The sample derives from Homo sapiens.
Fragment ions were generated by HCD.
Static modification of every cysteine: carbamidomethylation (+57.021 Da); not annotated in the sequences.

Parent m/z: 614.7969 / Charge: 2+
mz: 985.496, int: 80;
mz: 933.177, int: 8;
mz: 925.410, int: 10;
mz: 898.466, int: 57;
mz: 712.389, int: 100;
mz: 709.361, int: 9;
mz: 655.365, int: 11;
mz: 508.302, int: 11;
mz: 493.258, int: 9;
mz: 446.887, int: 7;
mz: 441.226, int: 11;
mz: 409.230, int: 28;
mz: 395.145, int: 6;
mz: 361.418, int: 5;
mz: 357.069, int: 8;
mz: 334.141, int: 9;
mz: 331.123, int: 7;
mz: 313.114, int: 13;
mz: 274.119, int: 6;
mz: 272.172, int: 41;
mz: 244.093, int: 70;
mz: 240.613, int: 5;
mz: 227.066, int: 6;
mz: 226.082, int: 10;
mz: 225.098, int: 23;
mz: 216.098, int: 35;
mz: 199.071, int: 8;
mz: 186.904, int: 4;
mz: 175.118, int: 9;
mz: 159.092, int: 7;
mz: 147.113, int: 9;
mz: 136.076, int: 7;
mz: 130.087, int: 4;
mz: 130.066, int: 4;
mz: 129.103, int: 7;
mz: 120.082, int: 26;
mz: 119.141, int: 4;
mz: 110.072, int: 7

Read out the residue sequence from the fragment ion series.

Neutral precursor mass: 1227.579 Da, from m/z 614.7969 at charge 2+.

From the C-terminus, the y series, with water plus one proton (19.018) as its origin:
y1 175.118: +156.100 = R
y2 272.172: +97.054 = P
y3 409.230: +137.058 = H
y4 508.302: +99.072 = V
y5 655.365: +147.063 = F
y6 712.389: +57.024 = G
y7 898.466: +186.077 = W
y8 985.496: +87.030 = S
Subtracting the last y ion from MH+: 243.09 = perhaps D + Q, or E + N, or G + W (order unknown)

b series from the N-terminal end, starting value H+ (1.007):
b2 244.093: +243.086 = perhaps D + Q, or E + N, or G + W (order unknown)
b3 331.123: +87.030 = S

Partial sequence: [gap 243.086]SWGFVHPR.

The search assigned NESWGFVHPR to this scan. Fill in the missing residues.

Gap 243.086 -> NE (243.086)
Calculated mass 1227.579 Da; observed 1227.579 Da.

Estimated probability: 99%
Ion assignments: imm(H) = 110.072, imm(F) = 120.082, imm(W) = 159.092, y1 = 175.118, a2 = 216.098, b2-H2O = 226.082, b2-NH3 = 227.066, b2 = 244.093, y2 = 272.172, int. SW = 274.119, b3-H2O = 313.114, b3 = 331.123, y3 = 409.230, y7-NH3++ = 441.226, y8++ = 493.258, y4 = 508.302, y5 = 655.365, y6 = 712.389, y7 = 898.466, y8 = 985.496